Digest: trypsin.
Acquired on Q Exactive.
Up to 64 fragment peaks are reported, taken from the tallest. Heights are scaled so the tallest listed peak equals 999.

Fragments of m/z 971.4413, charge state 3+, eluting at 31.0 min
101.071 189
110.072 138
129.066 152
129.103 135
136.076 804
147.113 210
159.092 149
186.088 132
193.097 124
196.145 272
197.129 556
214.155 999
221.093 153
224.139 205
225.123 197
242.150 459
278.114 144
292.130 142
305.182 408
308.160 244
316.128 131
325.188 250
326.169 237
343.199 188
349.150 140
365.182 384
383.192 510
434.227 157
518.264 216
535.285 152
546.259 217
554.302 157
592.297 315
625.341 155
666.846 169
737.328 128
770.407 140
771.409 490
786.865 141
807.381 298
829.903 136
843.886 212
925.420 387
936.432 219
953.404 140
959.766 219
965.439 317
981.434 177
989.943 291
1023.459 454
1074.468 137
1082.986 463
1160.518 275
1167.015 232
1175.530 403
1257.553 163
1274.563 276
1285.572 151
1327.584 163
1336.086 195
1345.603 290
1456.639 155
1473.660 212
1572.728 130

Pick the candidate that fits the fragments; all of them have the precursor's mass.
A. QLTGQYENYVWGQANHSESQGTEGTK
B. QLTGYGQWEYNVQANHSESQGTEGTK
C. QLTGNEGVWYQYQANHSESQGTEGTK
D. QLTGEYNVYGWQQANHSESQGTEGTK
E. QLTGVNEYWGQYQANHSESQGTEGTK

QLTGYGQWEYNVQANHSESQGTEGTK (B). Ion matches (b and y): 17 for A, 23 for B, 16 for C, 16 for D and 16 for E.

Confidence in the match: secure, 99%
Fragment ions:
y1	147.113
y3	305.182
y4	434.227
y6	592.297
y8	807.381
y9	936.432
y10	1023.459
y11	1160.518
y12	1274.563
y13	1345.603
y14	1473.660
y14²⁺	737.328
y15	1572.728
y15²⁺	786.865
y16²⁺	843.886
y17²⁺	925.420
y18²⁺	989.943
y19²⁺	1082.986
y21²⁺	1175.530
y23²⁺	1285.572
y24²⁺	1336.086
b2	242.150
b3	343.199
y1-H2O	129.103
y12-NH3	1257.553
y13-H2O	1327.584
y14-NH3	1456.639
y18-NH3²⁺	981.434
y19-NH3²⁺	1074.468
y21-NH3²⁺	1167.015
b2-H2O	224.139
b2-NH3	225.123
b3-H2O	325.188
b3-NH3	326.169
b4-NH3	383.192
b5-NH3	546.259
a1	101.071
a2	214.155
p-H2O³⁺	965.439
int(GQ)	186.088
int(GY-CO)	193.097
int(GY)	221.093
int(YN)	278.114
int(WE)	316.128
int(YGQ)	349.150
immonium H	110.072
immonium Y	136.076
immonium W	159.092